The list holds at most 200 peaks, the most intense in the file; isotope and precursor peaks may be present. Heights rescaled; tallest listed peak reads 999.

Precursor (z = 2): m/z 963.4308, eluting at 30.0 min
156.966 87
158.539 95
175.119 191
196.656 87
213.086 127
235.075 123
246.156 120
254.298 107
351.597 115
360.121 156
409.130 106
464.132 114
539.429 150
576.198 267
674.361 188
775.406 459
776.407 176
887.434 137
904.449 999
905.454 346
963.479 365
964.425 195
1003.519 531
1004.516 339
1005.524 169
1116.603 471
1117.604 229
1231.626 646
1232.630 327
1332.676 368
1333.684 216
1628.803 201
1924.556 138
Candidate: M[Oxidation]SPDM[Oxidation]TDLVETSNNIAR
How sure: almost certain, 99%
Theoretical neutral mass: 1924.8506 Da
Precursor mass error: -1.9 ppm
Intensity explained: 77%
Cleavages seen: 10 of 16
Protein match: Cytosol non-specific dipeptidase (Fjoh_2400, A5FH86)
Location: 335-351
Order taken from the database: M1-S2, P3-M5, S12-I15
Annotated peaks:
mz,ion
175.12,y1+
213.09,int. PD
235.08,b2+
246.16,y2+
360.12,int. PDM[Oxidation]
576.20,int. PDM[Oxidation]TD
674.36,y6+
775.41,y7+
776.41,y7+ 13C
904.45,y8+
905.45,y8+ 13C
1003.52,y9+
1004.52,y9+ 13C
1005.52,y9+ 13C2
1116.60,y10+
1117.60,y10+ 13C
1231.63,y11+
1232.63,y11+ 13C
1332.68,y12+
1333.68,y12+ 13C

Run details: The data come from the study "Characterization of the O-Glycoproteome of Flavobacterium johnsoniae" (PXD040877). Organism of origin: Flavobacterium johnsoniae UW101. The sample: strain: UW101; extract: SDS-PAGE gel bands, trypsin digest. The digestion used trypsin. What were the spectra measured on? Orbitrap Fusion Lumos.